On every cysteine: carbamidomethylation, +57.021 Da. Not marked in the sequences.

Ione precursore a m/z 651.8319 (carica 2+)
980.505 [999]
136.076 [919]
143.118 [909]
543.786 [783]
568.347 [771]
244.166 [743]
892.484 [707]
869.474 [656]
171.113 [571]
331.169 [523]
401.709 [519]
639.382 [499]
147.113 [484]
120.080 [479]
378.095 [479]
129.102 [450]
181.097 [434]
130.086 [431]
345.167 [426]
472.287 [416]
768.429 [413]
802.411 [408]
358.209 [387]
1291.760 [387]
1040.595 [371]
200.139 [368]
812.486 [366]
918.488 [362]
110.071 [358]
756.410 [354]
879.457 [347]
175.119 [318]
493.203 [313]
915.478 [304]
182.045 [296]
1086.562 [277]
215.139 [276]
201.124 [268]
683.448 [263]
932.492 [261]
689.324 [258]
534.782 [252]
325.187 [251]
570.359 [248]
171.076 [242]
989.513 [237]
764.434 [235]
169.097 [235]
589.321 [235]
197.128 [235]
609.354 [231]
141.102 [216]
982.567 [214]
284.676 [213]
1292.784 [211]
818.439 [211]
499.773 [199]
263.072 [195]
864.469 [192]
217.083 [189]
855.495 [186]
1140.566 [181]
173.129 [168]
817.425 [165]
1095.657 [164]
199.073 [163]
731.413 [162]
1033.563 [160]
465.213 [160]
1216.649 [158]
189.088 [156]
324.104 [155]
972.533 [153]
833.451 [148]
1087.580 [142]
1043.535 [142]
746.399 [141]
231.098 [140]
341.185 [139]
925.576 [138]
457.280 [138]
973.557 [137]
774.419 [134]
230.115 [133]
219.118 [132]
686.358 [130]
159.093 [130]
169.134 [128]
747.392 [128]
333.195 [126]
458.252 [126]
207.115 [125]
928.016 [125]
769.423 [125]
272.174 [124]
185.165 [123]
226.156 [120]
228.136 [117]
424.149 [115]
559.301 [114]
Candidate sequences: {"DM(ox)DLEIIVNPK": "almost certain, 99%"}
Chemical formula: C56H95N13O20S; Monoisotopic mass: 1301.6537 Da; Bond coverage: 9 of 10; Residues the ladder does not order: D1-M2
Peak annotations: 129.102 y1-H2O, 130.086 y1-NH3, 147.113 y1, 199.073 b2-CH4SO, 226.156 y2-H2O, 244.166 y2, 263.072 b2, 341.185 y3-NH3, 358.209 y3, 378.095 b3, 457.280 y4, 570.359 y5, 683.448 y6, 812.486 y7, 925.576 y8, 1040.595 y9
Another precursor seems to contribute: VAPEEHPVLLTEAPLNPK, 3+, precursor 652.03. Ions: 171.113 b2, 568.347 y5, 639.382 y6, 768.429 y7, 869.474 y8, 1291.760 y12

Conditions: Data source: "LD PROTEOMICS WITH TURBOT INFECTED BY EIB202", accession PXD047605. This sample is of Scophthalmus maximus origin. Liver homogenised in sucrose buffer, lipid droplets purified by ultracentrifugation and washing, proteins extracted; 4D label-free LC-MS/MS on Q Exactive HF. The sample: material: liver lipid droplets; time: 48 hours post-injection; treatment: PBS injection (control). The protease here was trypsin. Acquired on Q Exactive HF with HCD.